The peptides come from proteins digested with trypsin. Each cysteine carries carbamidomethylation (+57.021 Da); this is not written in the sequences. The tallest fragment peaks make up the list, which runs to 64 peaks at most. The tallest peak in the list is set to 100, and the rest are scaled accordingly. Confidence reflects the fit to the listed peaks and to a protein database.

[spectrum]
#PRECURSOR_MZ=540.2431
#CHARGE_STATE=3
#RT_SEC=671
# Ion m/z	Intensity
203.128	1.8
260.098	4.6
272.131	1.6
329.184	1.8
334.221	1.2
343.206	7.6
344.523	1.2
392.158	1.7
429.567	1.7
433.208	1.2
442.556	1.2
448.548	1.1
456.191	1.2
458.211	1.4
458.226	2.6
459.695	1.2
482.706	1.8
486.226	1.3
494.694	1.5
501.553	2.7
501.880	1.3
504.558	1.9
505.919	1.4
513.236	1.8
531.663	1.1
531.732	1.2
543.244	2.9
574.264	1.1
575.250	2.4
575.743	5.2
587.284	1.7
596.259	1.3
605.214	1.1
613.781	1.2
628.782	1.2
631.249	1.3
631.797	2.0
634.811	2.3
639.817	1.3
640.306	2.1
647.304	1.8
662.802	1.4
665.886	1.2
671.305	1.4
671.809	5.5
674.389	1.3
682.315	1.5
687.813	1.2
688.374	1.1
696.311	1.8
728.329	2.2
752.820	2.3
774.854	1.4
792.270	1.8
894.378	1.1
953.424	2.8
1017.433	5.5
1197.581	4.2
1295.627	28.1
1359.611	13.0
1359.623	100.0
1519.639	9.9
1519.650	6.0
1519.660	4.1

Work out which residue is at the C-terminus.
R = arginine.

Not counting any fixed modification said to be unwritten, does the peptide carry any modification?
Reportable modification: yes; oxidation on M6.

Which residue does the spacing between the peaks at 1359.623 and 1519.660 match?
gap=160.037; residue=cysteine (C) with carbamidomethylation; residue mass=160.031

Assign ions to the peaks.
343.206 (y3 +PAR); 587.284 (y5 +ED); 458.211 (y8^2+ +GDR); 531.732 (y9^2+ +M[Oxidation]); 575.250 (y10^2+ +S); 631.797 (y11^2+ +L); 1359.623 (y12 +P); 1519.660 (y13 +C); 1295.627 (y12-CH4SO); 671.305 (y12-H2O^2+); 671.809 (y12-NH3^2+); 640.306 (b6-CH4SO)

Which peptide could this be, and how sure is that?
VCPLSM[Oxidation]GDREDPAR, confident, 99%

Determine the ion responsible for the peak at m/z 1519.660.
Peak m/z 1519.660 -> y13: the last 13 residues (CPLSMGDREDPAR), charge 1+.

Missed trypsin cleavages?
No cut occurred after R9, so the count is 1.